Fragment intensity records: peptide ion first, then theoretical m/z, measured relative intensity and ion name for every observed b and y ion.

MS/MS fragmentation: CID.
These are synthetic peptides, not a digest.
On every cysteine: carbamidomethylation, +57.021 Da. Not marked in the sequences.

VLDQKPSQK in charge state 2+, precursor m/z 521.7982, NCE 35
{830.437, 100} y7|{415.722, 81} y7²⁺|{472.264, 80} y8²⁺|{459.256, 80} y4|{715.410, 51} y6|{896.484, 39} b8|
{213.160, 35} b2|{587.351, 32} y5|{456.245, 31} b4|{358.208, 31} y6²⁺|{328.187, 26} b3|{584.340, 21} b5|
{448.745, 18} b8²⁺|{768.425, 14} b7|{362.203, 10} y3|{341.200, 9} b6²⁺|{275.171, 8} y2|{681.393, 8} b6|
{943.521, 8} y8|{294.179, 7} y5²⁺|{230.132, 7} y4²⁺|{147.113, 2} y1|{384.716, 2} b7²⁺

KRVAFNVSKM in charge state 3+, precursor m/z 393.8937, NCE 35
{365.185, 100} y3|{464.254, 67} y4|{515.811, 59} b9²⁺|{384.272, 42} b3|{578.297, 31} y5|{301.692, 25} b5²⁺|
{150.058, 23} y1|{228.158, 17} b4²⁺|{602.377, 16} b5|{363.186, 16} y6²⁺|{408.248, 15} b7²⁺|{451.764, 13} b8²⁺|
{358.714, 12} b6²⁺|{278.153, 11} y2|{289.652, 10} y5²⁺|{455.309, 9} b4|{232.631, 9} y4²⁺|{815.489, 8} b7|
{902.521, 7} b8|{183.096, 7} y3²⁺|{716.420, 5} b6|{448.239, 2} y8²⁺|{725.365, 2} y6|{285.203, 2} b2|
{143.105, 2} b2²⁺|{895.471, 1} y8|{796.402, 1} y7

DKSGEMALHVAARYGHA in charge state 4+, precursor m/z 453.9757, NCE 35
{523.925, 100} y15³⁺|{432.893, 94} y12³⁺|{575.283, 88} b16³⁺|{491.254, 76} y9²⁺|{494.914, 73} y14³⁺|{547.796, 53} y10²⁺|
{583.315, 50} y11²⁺|{422.725, 43} y8²⁺|{648.266, 36} b6|{648.835, 36} y12²⁺|{327.839, 36} y9³⁺|{566.623, 35} y16³⁺|
{529.596, 24} b15³⁺|{517.225, 24} b5|{485.227, 23} b9²⁺|{373.191, 22} y7²⁺|{570.279, 20} b11²⁺|{534.761, 19} b10²⁺|
{745.374, 17} y7|{365.533, 16} y10³⁺|{389.212, 16} y11³⁺|{244.129, 15} b2|{719.303, 14} b7|{227.114, 14} y2|
{388.183, 13} b4|{713.356, 13} y13²⁺|{331.161, 11} b3|{741.867, 10} y14²⁺|{404.201, 10} b12³⁺|{360.155, 9} b7²⁺|
{674.337, 9} y6|{380.522, 7} b11³⁺|{844.442, 6} y8|{356.843, 5} b10³⁺|{603.300, 5} y5|{832.387, 4} b8|
{605.798, 4} b12²⁺|{284.135, 4} y3|{166.084, 4} b3²⁺|{282.152, 3} y8³⁺|{302.154, 3} y5²⁺|{225.450, 3} y6³⁺|
{249.130, 2} y7³⁺|{323.820, 2} b9³⁺|{793.891, 1} b15²⁺|{259.116, 1} b5²⁺|{981.501, 1} y9|{224.103, 1} y4²⁺|
{765.380, 1} b14²⁺|{849.431, 1} y16²⁺|{969.446, 1} b9|{862.420, 1} b16²⁺

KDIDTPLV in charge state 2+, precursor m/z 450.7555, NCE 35
{783.425, 100} b7|{573.288, 46} b5|{328.223, 40} y3|{392.216, 30} b7²⁺|{335.674, 28} b6²⁺|{670.341, 12} b6|
{429.271, 10} y4|{472.240, 9} b4|{357.213, 5} b3|{544.298, 4} y5|{231.170, 4} y2|{657.382, 1} y6|
{772.409, 1} y7|{244.129, 1} b2|{287.148, 1} b5²⁺|{236.624, 1} b4²⁺